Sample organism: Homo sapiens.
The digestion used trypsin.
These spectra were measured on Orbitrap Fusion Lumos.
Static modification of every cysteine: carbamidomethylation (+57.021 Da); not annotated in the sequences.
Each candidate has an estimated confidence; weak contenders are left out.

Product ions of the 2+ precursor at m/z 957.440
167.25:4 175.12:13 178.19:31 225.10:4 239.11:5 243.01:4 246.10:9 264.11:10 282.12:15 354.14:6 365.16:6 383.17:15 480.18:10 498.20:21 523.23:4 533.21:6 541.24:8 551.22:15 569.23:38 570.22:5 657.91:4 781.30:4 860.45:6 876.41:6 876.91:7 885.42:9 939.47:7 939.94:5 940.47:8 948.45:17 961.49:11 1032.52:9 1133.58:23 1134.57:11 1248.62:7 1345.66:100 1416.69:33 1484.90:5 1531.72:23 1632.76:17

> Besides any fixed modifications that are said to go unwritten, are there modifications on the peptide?
Nope.

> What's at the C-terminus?
That is arginine (R).

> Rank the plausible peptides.
  GSHTDAPDTATGNCLLQR (secure, 99%)

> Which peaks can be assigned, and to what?
  175.12 y1
  239.11 int(HT)
  264.11 b3-H2O
  282.12 b3
  354.14 int(HTD)
  365.16 b4-H2O
  383.17 b4
  480.18 b5-H2O
  498.20 b5
  541.24 a6
  551.22 b6-H2O
  569.23 b6
  781.30 b8
  860.45 y7
  876.41 y16-H2O++
  876.91 y16-NH3++
  885.42 y16++
  948.45 parent-H2O++
  961.49 y8
  1032.52 y9
  1133.58 y10
  1248.62 y11
  1345.66 y12
  1416.69 y13
  1531.72 y14
  1632.76 y15

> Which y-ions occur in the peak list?
y1, y7, y8, y9, y10, y11, y12, y13, y14, y15 and y16.

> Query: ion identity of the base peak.
The peak at m/z 1345.66 belongs to y12, i.e. the last 12 residues (PDTATGNCLLQR), charge 1+.

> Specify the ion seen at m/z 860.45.
The m/z 860.45 peak is y7, meaning the last 7 residues (GNCLLQR), charge 1+.

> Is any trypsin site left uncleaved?
Missed sites: 0.